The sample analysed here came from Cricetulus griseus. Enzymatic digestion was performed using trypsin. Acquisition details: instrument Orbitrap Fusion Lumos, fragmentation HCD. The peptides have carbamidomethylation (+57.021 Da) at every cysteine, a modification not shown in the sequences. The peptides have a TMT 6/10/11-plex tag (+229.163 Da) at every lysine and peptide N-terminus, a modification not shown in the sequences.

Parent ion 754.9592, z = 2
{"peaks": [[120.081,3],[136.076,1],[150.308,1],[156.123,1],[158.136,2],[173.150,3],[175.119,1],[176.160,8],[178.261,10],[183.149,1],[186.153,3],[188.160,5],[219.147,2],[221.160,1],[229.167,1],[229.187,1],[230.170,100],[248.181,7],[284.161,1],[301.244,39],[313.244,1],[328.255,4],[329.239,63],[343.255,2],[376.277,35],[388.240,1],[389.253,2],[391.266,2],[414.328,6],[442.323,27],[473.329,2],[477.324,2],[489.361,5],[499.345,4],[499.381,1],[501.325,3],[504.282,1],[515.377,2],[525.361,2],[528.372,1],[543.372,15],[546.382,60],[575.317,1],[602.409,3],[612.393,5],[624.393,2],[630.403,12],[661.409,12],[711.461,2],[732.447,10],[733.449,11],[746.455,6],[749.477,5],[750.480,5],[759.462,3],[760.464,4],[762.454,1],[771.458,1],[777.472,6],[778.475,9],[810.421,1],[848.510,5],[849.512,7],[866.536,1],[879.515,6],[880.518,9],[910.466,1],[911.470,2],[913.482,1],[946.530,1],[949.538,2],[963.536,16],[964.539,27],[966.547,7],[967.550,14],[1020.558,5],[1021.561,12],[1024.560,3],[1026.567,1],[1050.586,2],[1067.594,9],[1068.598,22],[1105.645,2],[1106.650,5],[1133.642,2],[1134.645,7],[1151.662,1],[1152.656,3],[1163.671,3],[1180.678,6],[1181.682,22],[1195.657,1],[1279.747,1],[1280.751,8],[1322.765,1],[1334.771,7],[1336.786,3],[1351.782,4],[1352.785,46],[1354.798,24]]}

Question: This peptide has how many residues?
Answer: The peptide has 10 residues.

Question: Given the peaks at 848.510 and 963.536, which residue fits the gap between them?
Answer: The two peaks differ by 115.026; this matches aspartate (D), residue mass 115.027.

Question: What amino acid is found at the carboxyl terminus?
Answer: K (lysine).

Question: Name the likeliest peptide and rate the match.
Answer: VITSFADGLK
Chance of being right: 0.99
Runners-up: none

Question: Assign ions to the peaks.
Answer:
376.277  y1
489.361  y2
546.382  y3
661.409  y4
732.447  y5
879.515  y6
966.547  y7
1067.594  y8
1180.678  y9
329.239  b1
442.323  b2
543.372  b3
630.403  b4
777.472  b5
848.510  b6
963.536  b7
1020.558  b8
1133.642  b9
528.372  y3-H2O
525.361  b3-H2O
612.393  b4-H2O
759.462  b5-H2O
301.244  a1
414.328  a2
515.377  a3
602.409  a4
749.477  a5
1105.645  a9
120.081  immonium F
230.170  tag ion

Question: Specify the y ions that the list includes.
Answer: y1, y2, y3, y4, y5, y6, y7, y8 and y9.

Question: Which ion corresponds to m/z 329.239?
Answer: The peak at m/z 329.239 belongs to b1, i.e. the first residue (V), charge 1+.

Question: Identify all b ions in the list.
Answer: b1, b2, b3, b4, b5, b6, b7, b8 and b9.